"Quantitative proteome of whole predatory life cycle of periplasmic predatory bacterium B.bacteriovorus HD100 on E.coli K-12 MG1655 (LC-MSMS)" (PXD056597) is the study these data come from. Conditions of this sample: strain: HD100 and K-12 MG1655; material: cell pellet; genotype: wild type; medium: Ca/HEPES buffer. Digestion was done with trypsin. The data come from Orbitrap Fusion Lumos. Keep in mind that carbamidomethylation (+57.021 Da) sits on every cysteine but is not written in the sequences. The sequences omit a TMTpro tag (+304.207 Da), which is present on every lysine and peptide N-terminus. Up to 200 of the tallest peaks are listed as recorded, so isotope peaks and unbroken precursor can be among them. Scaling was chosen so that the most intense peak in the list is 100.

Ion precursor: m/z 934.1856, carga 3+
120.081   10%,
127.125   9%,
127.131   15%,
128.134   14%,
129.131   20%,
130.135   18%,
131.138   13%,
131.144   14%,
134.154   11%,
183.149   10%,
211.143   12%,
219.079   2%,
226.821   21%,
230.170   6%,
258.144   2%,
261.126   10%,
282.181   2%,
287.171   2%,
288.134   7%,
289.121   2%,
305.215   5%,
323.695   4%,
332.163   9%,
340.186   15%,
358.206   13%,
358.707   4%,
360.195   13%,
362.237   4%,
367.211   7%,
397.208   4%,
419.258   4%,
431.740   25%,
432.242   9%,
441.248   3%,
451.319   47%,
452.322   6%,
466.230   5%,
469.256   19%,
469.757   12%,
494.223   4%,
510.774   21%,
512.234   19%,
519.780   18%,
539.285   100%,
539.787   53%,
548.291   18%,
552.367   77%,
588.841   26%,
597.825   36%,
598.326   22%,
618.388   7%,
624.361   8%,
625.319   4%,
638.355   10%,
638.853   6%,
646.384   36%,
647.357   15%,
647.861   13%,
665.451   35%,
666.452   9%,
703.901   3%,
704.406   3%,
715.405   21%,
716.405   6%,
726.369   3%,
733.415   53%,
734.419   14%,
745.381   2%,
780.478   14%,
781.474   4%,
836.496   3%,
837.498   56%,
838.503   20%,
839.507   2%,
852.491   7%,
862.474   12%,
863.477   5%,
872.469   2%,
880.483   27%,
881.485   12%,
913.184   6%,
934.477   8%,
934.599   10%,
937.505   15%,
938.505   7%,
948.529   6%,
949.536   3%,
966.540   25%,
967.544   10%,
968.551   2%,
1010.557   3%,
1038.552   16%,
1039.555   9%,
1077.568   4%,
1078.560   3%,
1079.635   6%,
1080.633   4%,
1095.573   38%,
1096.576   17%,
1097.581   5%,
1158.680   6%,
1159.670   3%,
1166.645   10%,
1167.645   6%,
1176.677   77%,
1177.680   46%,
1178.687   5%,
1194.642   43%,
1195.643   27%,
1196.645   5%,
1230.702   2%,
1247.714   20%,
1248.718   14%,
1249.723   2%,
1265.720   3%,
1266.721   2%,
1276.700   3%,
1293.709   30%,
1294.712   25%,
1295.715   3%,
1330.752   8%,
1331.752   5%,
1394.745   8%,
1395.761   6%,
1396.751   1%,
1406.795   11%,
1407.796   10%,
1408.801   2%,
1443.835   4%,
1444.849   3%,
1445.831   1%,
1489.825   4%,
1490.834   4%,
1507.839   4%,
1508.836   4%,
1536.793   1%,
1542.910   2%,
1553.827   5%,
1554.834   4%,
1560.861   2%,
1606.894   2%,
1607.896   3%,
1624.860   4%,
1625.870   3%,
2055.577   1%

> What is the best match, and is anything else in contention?
GGNLSFGTGVVIM(ox)APLEGDITK (0.99)

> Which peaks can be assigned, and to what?
120.08 -> imm(F); 127.13 -> reporter; 127.13 -> reporter; 128.13 -> reporter; 129.13 -> reporter; 130.14 -> reporter; 131.14 -> reporter; 131.14 -> reporter; 134.15 -> reporter; 183.15 -> int PL-CO; 211.14 -> int PL; 219.08 -> int M(ox)A; 258.14 -> int TGV; 261.13 -> int IM(ox); 282.18 -> int APL; 305.22 -> cleaved tag; 332.16 -> int IM(ox)A; 340.19 -> int PLE; 360.20 -> int VIM(ox); 362.24 -> b1; 397.21 -> int PLEG; 419.26 -> b2; 451.32 -> y1; 452.32 -> y1 iso1; 512.23 -> int PLEGD; 552.37 -> y2; 588.84 -> y8++; 618.39 -> a4; 624.36 -> y9++; 625.32 -> int PLEGDI; 646.38 -> b4; 665.45 -> y3; 666.45 -> y3 iso1; 715.41 -> b5-H2O; 716.41 -> b5-H2O iso1; 733.42 -> b5; 734.42 -> b5 iso1; 780.48 -> y4; 837.50 -> y5; 838.50 -> y5 iso1; 839.51 -> y5 iso2; 852.49 -> a6; 862.47 -> b6-H2O; 863.48 -> b6-H2O iso1; 880.48 -> b6; 881.49 -> b6 iso1; 937.51 -> b7; 938.51 -> b7 iso1; 948.53 -> y6-H2O; 949.54 -> y6-H2O iso1; 966.54 -> y6; 967.54 -> y6 iso1; 968.55 -> y6 iso2; 1010.56 -> a8; 1038.55 -> b8; 1039.56 -> b8 iso1; 1077.57 -> b9-H2O; 1079.64 -> y7; 1080.63 -> y7 iso1; 1095.57 -> b9; 1096.58 -> b9 iso1; 1097.58 -> b9 iso2; 1166.65 -> a10; 1167.65 -> a10 iso1; 1176.68 -> y8; 1177.68 -> y8 iso1; 1178.69 -> y8 iso2; 1194.64 -> b10; 1195.64 -> b10 iso1; 1196.65 -> b10 iso2; 1247.71 -> y9; 1248.72 -> y9 iso1; 1249.72 -> y9 iso2; 1265.72 -> a11; 1266.72 -> a11 iso1; 1293.71 -> b11; 1294.71 -> b11 iso1; 1295.72 -> b11 iso2; 1330.75 -> y10-CH4SO; 1331.75 -> y10-CH4SO iso1; 1394.75 -> y10; 1406.80 -> b12; 1407.80 -> b12 iso1; 1408.80 -> b12 iso2; 1443.84 -> y11-CH4SO; 1444.85 -> y11-CH4SO iso1; 1489.83 -> y11-H2O; 1490.83 -> y11-H2O iso1; 1507.84 -> y11; 1508.84 -> y11 iso1; 1536.79 -> b13-NH3; 1542.91 -> y12-CH4SO; 1553.83 -> b13; 1554.83 -> b13 iso1; 1560.86 -> b14-CH4SO; 1606.89 -> y12; 1607.90 -> y12 iso1; 1624.86 -> b14; 1625.87 -> b14 iso1

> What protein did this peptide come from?
Uncharacterized protein (Bd2005, Q6MLK3), residues 117 to 138.

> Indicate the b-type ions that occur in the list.
b1, b2, b4, b5, b6, b7, b8, b9, b10, b11, b12, b13 and b14.